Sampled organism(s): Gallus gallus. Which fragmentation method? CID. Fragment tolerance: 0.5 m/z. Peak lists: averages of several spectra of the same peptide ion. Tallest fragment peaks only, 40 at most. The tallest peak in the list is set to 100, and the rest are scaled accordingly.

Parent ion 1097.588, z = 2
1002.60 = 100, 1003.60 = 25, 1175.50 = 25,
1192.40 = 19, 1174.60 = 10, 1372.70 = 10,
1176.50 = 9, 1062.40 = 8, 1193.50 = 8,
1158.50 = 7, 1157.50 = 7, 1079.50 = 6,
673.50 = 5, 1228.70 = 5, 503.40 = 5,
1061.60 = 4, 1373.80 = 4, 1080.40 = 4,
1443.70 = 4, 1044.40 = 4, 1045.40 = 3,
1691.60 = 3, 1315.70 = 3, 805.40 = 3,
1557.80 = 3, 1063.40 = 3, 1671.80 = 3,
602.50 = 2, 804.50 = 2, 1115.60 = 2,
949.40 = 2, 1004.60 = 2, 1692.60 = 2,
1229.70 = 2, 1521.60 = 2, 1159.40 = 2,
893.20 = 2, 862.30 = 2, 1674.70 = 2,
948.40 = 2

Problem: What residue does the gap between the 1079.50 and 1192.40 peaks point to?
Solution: The step is 112.90; leucine or isoleucine (L/I) has residue mass 113.08 and matches it.

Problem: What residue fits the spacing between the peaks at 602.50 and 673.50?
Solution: Peak-to-peak difference 71.00; matches alanine (A), residue mass 71.04.

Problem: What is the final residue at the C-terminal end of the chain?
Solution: Arginine, i.e. R.

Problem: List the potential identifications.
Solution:
1. YFVLNNAGSLIPTMAVSQLR (confidence 99%)

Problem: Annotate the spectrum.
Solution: y(4) 503.40 | y(5) 602.50 | y(6) 673.50 | b(7)-17 805.40 | b(8)-17 862.30 | b(9)-18 948.40 | b(9)-17 949.40 | y(9) 1002.60 | y(9) isotope 1003.60 | b(10)-18 1061.60 | b(10)-17 1062.40 | b(10)-17 isotope 1063.40 | b(10) 1079.50 | b(10) isotope 1080.40 | y(10) 1115.60 | b(11)-18 1174.60 | b(11)-17 1175.50 | b(11)-17 isotope 1176.50 | b(11) 1192.40 | b(11) isotope 1193.50 | y(11) 1228.70 | y(11) isotope 1229.70 | y(12) 1315.70 | y(13) 1372.70 | y(14) 1443.70 | b(14) 1521.60 | y(15) 1557.80 | y(16) 1671.80

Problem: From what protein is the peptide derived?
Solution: Vitellogenin-1 (VTG1, P87498), residues 648 to 667.

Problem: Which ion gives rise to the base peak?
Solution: m/z 1002.60 represents y(9), namely the last 9 residues (PTMAVSQLR), charge 1+.

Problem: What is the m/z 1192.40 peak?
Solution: That's b(11) at m/z 1192.40, in other words the first 11 residues (YFVLNNAGSLI), charge 1+.

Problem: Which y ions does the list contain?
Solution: y4, y5, y6, y9, y10, y11, y12, y13, y14, y15 and y16.